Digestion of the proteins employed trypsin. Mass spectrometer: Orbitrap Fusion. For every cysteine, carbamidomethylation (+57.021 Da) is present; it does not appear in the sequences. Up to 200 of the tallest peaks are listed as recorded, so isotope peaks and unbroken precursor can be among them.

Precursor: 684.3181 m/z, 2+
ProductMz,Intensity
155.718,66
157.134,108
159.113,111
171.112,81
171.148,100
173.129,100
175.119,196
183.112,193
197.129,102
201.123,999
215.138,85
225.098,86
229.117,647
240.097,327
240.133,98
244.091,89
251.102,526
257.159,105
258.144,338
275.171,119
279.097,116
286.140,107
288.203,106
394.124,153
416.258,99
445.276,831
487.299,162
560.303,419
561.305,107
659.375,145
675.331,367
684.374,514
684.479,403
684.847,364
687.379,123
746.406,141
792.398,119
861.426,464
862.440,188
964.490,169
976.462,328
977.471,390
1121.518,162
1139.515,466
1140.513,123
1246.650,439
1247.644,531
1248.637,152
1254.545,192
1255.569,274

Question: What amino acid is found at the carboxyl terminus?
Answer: Lysine, written K.

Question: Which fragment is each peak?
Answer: 171.11 internal-GL | 201.12 a2 | 229.12 b2 | 251.10 internal-DY-CO | 257.16 y2-H2O | 258.14 y2-NH3 | 275.17 y2 | 279.10 internal-DY | 286.14 internal-DGL | 394.12 internal-DYD | 445.28 y4 | 560.30 y5 | 561.31 y5 isotope | 659.38 y6 | 746.41 y7 | 861.43 y8 | 976.46 y9 | 977.47 y9 isotope | 1121.52 y10-H2O | 1139.52 y10 | 1140.51 y10 isotope | 1254.55 y11

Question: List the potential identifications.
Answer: IDYDDSVDGLQK
How sure: 99%

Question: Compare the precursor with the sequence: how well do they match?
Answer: By calculation the m/z is 684.3199, which means an error of -2.6 ppm.

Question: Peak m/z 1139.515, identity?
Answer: m/z 1139.515 = y10; the last 10 residues (YDDSVDGLQK), charge 1+.

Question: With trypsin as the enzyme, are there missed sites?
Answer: No site was missed.

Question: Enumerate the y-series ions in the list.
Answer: y2, y4, y5, y6, y7, y8, y9, y10 and y11.